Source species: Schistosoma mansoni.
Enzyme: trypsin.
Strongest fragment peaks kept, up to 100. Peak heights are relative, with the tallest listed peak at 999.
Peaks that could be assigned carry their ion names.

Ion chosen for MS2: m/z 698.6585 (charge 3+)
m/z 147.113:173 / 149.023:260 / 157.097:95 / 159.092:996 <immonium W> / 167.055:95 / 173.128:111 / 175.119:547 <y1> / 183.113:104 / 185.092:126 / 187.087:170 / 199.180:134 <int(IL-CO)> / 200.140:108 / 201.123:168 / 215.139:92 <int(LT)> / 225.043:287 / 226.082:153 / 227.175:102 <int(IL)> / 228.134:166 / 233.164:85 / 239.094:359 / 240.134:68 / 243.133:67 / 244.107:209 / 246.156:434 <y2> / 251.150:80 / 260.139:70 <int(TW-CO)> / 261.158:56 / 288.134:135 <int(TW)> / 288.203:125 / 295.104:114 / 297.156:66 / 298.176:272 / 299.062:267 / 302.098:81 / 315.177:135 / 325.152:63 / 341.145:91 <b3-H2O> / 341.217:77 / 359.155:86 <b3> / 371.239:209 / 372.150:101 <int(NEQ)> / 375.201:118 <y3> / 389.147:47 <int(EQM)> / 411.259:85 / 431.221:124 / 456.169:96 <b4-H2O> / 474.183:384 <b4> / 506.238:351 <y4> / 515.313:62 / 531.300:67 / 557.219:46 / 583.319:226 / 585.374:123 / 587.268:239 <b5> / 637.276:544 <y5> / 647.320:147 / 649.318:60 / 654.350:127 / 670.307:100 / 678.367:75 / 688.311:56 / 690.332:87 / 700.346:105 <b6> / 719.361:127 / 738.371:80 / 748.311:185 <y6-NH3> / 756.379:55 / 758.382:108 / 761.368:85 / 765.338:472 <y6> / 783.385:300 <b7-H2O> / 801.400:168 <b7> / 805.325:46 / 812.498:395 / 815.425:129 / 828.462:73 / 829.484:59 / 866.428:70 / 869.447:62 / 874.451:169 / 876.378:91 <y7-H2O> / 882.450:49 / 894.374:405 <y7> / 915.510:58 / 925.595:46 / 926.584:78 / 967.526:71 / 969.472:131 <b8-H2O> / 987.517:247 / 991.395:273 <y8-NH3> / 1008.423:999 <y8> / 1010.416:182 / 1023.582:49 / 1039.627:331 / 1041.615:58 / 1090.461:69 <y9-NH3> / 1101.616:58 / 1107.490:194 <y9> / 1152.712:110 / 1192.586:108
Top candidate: DDKDILTWVNEQMMEAR
Reliability: very high, 99%
Mods: none
Chemical formula: C88H140N24O31S2
Theoretical neutral mass: 2092.9558 Da
Precursor mass error: -1.0 ppm
Intensity explained: 48%
Cleavages seen: 14 of 16
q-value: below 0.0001
Precursor neutral mass: 2092.954 Da